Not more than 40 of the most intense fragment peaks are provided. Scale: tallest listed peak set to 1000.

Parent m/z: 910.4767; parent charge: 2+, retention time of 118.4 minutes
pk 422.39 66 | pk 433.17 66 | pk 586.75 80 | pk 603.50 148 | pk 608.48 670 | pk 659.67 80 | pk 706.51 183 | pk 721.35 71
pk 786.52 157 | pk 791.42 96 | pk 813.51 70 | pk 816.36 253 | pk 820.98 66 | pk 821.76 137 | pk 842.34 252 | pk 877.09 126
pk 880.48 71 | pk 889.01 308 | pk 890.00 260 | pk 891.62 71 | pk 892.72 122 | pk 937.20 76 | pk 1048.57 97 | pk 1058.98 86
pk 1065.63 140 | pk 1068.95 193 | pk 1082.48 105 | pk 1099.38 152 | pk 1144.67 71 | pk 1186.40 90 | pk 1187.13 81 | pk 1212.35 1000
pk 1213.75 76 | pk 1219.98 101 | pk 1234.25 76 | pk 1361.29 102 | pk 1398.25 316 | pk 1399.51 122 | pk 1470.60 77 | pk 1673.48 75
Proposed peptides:
* (carb)-EEMGIGGVLGLLWFQK: 90%
Modifications: carbamylation on the N-terminus
Mass error: +2.7 ppm
From protein: ATP-citrate synthase (ACLY, P53396)
Protein's organism: Homo sapiens
Precursor neutral mass: 1818.939 Da
Assignments: 422.39 -> y3; 433.17 -> b3; 608.48 -> y4; 721.35 -> y5; 816.36 -> b8 or y6-H2O; 891.62 -> y7; 1099.38 -> b11; 1212.35 -> b12

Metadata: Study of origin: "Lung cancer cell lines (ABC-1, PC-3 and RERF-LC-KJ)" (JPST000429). The sample was sourced from Homo sapiens. Conditions of this sample: strain: PC-3; material: cells; health: lung adenocarcinoma. The proteins were cleaved with trypsin. Spectra from LTQ Orbitrap, fragmentation method CID. The fragment scans are low resolution (about ±0.5 m/z).